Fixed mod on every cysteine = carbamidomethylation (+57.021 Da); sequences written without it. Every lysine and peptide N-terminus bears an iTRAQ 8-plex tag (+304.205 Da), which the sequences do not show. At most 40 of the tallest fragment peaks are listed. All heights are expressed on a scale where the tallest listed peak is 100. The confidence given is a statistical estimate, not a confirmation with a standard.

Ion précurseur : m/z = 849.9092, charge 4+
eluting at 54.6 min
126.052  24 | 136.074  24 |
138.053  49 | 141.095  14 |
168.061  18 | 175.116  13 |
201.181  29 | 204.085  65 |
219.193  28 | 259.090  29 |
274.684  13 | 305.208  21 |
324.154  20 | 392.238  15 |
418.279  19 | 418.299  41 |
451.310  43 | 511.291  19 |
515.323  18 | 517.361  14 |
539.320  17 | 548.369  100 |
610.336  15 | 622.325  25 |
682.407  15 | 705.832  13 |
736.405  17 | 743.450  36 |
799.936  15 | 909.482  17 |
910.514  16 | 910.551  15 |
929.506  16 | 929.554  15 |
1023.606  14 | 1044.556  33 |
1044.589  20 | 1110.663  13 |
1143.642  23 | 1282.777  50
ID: SFAGEN(+0.98)GGDGNVEITSGGDALVDSVEVNLLR
Estimated confidence: moderate
Alternative assignments: SFAGENGGDGN(+0.98)VEITSGGDALVDSVEVNLLR - very weak
Annotated peaks for the first candidate:
175.116,y1
392.238,b1
515.323,y4
539.320,b2
743.450,y6
929.506,y18++
929.554,y8
1044.556,y9
1143.642,y10

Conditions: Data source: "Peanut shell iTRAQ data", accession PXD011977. The biological material was derived from Arachis hypogaea. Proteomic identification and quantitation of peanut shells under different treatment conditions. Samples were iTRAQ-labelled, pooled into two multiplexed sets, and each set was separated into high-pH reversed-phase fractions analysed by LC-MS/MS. The sample: run type: fraction series; material: shell; extract: high-pH reversed-phase peptide fraction; itraq channels: mixed treatment conditions. The proteins had been digested by trypsin. For these measurements the instrument was TripleTOF 5600.